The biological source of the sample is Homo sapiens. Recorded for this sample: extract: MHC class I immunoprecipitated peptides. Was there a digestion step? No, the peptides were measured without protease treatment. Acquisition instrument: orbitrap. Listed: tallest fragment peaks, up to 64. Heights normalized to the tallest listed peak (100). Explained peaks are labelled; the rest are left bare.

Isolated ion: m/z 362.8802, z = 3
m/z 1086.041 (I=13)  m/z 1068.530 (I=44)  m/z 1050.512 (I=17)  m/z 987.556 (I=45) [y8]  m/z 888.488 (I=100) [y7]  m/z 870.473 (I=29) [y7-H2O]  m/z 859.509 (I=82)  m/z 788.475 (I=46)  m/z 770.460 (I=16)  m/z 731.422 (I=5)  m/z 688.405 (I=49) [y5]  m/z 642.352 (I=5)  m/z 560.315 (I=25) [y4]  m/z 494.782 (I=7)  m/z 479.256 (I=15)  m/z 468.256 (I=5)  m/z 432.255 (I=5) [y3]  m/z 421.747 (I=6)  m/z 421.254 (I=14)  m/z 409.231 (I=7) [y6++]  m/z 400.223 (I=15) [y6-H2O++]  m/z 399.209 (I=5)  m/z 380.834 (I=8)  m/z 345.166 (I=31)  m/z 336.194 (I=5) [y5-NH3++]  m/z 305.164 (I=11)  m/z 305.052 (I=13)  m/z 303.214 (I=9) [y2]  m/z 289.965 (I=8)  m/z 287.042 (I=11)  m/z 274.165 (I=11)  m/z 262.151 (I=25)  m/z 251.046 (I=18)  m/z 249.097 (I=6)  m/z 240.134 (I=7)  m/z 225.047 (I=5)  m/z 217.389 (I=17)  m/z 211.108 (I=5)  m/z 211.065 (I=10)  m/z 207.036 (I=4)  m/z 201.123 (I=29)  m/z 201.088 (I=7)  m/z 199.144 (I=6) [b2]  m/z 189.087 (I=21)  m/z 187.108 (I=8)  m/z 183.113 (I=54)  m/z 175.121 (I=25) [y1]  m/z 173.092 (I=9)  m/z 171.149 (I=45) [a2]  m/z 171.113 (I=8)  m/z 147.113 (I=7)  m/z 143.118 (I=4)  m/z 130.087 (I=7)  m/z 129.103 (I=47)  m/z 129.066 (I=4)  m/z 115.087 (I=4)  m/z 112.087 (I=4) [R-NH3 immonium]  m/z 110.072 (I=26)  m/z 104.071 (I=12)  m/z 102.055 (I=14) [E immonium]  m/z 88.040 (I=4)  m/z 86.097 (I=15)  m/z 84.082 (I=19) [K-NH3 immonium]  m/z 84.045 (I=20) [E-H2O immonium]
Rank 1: VVAEKQEKR
Chance of being right: 0.99
Precursor error: -0.5 ppm
Backbone bonds with an ion: 8 of 8
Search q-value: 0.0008
Taxon: Homo sapiens
Precursor neutral mass: 1085.619 Da
Order not fixed by the main ion series: none